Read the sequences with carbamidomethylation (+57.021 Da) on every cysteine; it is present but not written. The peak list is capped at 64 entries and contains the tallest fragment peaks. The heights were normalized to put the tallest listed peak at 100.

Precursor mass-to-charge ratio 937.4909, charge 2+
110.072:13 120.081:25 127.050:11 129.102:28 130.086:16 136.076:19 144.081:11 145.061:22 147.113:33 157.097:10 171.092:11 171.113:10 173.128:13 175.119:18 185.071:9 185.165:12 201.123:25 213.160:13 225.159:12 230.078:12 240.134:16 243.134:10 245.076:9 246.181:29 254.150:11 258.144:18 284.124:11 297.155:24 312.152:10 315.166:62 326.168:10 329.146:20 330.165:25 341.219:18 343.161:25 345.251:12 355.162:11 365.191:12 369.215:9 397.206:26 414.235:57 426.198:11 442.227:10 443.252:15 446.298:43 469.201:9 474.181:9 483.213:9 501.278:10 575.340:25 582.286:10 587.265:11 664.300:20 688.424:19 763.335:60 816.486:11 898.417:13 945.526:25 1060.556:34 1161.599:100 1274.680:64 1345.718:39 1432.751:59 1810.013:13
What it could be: {"VGDGLSALTDEQLETVVK": "99%"}
PTMs: none | Error: -0.4 ppm | Matched intensity: 61% | Cleavages seen: 15 of 17 | Residues whose order the peaks leave open: V1-G2, D3-G4
Fragment assignments: 129.102 (a2) | 130.086 (y1-NH3) | 147.113 (y1) | 157.097 (b2) | 171.113 (int GL) | 173.128 (int LS-CO) | 201.123 (int LS) | 230.078 (int GDG) | 240.134 (int GLS-H2O) | 243.134 (int LE) | 245.076 (int DE) | 246.181 (y2) | 258.144 (int GLS) | 329.146 (b4) | 330.165 (int LTD) | 343.161 (int GDGL) | 345.251 (y3) | 414.235 (a5) | 442.227 (b5) | 443.252 (int LETV) | 446.298 (y4) | 474.181 (int TDEQ) | 575.340 (y5) | 582.286 (b7-H2O) | 688.424 (y6) | 816.486 (y7) | 945.526 (y8) | 1060.556 (y9) | 1161.599 (y10) | 1274.680 (y11) | 1345.718 (y12) | 1432.751 (y13)

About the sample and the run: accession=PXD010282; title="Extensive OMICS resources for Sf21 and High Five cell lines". Species listed for the study: Spodoptera frugiperda and Trichoplusia ni. Digestion protease: trypsin. Peaks come from MaxQuant's processed lists, in which most multiply charged fragments are given as 1+.